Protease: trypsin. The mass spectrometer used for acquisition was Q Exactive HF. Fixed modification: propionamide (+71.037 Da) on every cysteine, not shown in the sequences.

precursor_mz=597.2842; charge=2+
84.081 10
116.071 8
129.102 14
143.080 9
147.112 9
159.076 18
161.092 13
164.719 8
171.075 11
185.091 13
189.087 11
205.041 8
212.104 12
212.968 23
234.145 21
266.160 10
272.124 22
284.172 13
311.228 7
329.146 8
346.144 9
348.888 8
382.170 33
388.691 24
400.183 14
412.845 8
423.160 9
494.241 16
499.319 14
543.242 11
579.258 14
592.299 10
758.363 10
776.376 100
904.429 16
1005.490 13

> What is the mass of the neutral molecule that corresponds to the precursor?
1192.554 Da, from (m/z − 1.00728) × 2.

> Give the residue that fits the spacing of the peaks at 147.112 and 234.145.
A residue mass of 87.032, that of serine (S), matches the observed gap of 87.033.

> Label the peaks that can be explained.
[(776.376, "y8"), (388.691, "y8 2+"), (272.124, "b3-H2O"), (234.145, "y2"), (159.076, "TG internal"), (904.429, "y10"), (494.241, "y11-H2O 2+"), (129.102, "y1-H2O"), (400.183, "b5-H2O"), (161.092, "a2"), (1005.490, "y11"), (185.091, "PS internal"), (189.087, "b2"), (171.075, "b2-H2O"), (543.242, "PSTAAD internal"), (592.299, "y6"), (758.363, "y8-H2O"), (84.081, "immonium K-NH3"), (143.080, "AA internal"), (147.112, "y1"), (329.146, "b4-H2O")]

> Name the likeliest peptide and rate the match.
STTGAPSTAADSK, 99%

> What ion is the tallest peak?
At m/z 776.376 the ion is y8, which denotes the last 8 residues (PSTAADSK), charge 1+.